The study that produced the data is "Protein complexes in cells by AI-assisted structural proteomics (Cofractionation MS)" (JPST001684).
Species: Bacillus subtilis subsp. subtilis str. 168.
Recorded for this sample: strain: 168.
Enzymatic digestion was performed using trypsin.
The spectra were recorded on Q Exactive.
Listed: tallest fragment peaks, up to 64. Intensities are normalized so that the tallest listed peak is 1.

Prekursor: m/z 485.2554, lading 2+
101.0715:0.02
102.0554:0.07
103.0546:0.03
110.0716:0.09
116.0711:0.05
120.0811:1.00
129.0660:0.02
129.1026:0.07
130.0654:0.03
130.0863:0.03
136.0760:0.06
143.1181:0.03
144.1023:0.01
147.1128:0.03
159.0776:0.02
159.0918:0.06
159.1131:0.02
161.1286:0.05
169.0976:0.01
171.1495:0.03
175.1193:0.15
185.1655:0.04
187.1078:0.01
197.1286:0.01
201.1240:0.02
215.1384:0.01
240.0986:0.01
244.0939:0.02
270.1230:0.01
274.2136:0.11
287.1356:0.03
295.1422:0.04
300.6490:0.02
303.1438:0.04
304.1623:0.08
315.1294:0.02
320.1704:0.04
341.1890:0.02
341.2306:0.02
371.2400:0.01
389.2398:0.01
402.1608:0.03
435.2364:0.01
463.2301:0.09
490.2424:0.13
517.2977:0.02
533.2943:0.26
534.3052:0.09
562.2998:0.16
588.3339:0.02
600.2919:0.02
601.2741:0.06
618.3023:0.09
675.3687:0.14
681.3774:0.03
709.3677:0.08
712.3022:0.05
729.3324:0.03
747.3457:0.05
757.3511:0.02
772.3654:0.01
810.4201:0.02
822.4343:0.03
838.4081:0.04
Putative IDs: none found
Measured neutral mass: 968.496 Da